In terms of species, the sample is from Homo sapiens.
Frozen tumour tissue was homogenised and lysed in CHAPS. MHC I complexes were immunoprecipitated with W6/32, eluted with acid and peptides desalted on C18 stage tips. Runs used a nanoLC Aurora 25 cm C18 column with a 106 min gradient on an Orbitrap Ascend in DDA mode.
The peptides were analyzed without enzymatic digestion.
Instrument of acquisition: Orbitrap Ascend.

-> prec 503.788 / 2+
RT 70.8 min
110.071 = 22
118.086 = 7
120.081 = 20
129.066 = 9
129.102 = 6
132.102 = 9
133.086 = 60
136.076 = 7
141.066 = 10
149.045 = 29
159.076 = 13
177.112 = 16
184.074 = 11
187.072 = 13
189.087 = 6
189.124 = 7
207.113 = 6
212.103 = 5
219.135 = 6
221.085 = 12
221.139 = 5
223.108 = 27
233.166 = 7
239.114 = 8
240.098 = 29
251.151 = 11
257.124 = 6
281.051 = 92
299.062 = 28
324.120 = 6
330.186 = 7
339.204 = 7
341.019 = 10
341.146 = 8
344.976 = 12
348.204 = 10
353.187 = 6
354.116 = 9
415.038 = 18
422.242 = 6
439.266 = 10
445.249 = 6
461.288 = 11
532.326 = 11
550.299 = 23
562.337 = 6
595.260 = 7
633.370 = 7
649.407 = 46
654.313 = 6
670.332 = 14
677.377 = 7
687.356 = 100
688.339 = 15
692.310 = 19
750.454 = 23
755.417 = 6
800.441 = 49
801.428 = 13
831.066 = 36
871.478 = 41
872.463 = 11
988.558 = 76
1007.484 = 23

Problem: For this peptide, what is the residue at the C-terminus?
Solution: V (valine).

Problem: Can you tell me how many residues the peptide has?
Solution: The peptide is 9 residues long.

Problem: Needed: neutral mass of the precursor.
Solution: Using (m/z − 1.00728) × 2, the mass is 1005.561 Da.

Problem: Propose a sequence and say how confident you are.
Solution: QQTPLHLAV
Conf.: 0.99

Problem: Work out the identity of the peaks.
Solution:
110.07,imm(H)
118.09,y1
189.12,y2
239.11,b2-18
240.10,b2-17
257.12,b2
341.15,b3-17
348.20,internal-PLH
353.19,b6^2
439.27,y4
445.25,b8^2
461.29,internal-PLHL
532.33,internal-PLHLA
550.30,b5-18
649.41,y6
687.36,b6-18
688.34,b6-17
750.45,y7
800.44,b7-18
801.43,b7-17
871.48,b8-18
872.46,b8-17

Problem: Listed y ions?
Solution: y1, y2, y4, y6 and y7.

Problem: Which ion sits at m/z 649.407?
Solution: The peak at m/z 649.407 is assigned to y6, which represents the last 6 residues (PLHLAV), charge 1+.

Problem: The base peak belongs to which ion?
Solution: Identity of m/z 687.356: b6-18 - the first 6 residues (QQTPLH), charge 1+ after loss of water.

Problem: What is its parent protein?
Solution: NF-kappa-B inhibitor alpha (NFKBIA, P25963), residues 111 to 119.